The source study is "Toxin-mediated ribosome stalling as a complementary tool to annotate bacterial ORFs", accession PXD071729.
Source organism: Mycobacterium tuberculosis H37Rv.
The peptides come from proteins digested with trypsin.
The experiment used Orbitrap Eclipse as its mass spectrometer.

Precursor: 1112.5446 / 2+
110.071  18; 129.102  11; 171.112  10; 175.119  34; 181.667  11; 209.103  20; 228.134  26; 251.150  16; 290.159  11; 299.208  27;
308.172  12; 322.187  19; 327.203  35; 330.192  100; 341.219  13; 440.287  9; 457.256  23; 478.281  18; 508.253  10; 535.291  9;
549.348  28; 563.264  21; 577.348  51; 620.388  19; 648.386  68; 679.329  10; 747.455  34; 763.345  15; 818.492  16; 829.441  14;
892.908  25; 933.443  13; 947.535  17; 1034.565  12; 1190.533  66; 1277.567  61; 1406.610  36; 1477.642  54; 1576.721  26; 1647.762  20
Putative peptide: AVGVLHAVAESPC[+57.0215]GLAELC[+57.0215]DR - confident, 99%
Modifications: carbamidomethylation on C13 and carbamidomethylation on C19
Elemental formula: C93H154N28O31S2
Calculated monoisotopic mass: 2223.0776 Da
Intensity explained: 78%
Bond coverage: 14 of 20
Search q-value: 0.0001
Source protein: Probable transcriptional regulatory protein (Rv2989, O53238)
Measured neutral mass: 2223.075 Da
Order not fixed by the main ion series: A1-V2, P12-C13, G14-L15, A16-E17, L18-D20
Identified fragments:
110.071: imm. H
171.112: b2
175.119: y1
209.103: internal HA
228.134: b3
251.150: internal LH
299.208: a4
308.172: internal HAV
322.187: internal LHA
327.203: b4
440.287: b5
549.348: a6
563.264: y4
577.348: b6
620.388: a7
648.386: b7
747.455: b8
763.345: y6
818.492: b9
892.908: y16^2+
933.443: y8
947.535: b10
1034.565: b11
1190.533: y10
1277.567: y11
1406.610: y12
1477.642: y13
1576.721: y14
1647.762: y15